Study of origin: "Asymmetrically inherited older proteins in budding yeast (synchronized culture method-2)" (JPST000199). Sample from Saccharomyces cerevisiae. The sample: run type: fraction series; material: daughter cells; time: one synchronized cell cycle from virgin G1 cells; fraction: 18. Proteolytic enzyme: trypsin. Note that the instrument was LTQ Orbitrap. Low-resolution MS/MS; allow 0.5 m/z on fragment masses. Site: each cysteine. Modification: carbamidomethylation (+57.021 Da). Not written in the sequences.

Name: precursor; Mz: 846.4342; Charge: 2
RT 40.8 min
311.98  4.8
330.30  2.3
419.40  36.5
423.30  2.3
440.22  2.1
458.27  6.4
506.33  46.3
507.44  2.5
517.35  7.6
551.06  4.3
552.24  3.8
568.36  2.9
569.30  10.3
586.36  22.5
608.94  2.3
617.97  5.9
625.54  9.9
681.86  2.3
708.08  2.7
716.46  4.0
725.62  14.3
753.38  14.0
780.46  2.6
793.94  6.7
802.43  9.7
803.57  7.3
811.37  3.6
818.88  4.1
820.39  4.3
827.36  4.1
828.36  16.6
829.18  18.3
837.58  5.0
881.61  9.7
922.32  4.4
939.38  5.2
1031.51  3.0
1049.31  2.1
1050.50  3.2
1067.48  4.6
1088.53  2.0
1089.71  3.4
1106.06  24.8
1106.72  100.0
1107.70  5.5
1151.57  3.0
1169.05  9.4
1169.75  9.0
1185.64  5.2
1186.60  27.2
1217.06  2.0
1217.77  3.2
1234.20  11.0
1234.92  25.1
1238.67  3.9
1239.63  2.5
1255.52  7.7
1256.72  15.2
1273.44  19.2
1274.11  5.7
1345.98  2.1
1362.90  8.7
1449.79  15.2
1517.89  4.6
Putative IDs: {"NQSQQPQQQLSPFR[+6.0201]": "very high, 99%"}
Modifications: a heavy SILAC label on R14
Molecular formula: C65[13C]6H112N24O24
Calculated mass: 1690.8483 Da
Precursor error: +3.3 ppm
Matched intensity: 45%
Bond coverage: 7 of 13
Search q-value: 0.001
Source protein: Protein SSD1 (SSD1, P24276)
Organism: Saccharomyces cerevisiae
Ions assigned: b3 330.30; b4-H2O 440.22; b4 458.27; b5-H2O 568.36; b5-NH3 569.30; b5 586.36; y10^2 617.97; y5 625.54; y12^2 725.62; y6 753.38; b7 811.37; p-H2O^2 837.58; y7 881.61; b8 939.38; b9-NH3 1050.50; b9 1067.48; y9-H2O 1088.53; y9-NH3 1089.71; y9 1106.72; y9 13C 1107.70; y10-NH3 1217.77; y10 1234.92; y11 1362.90; y12 1449.79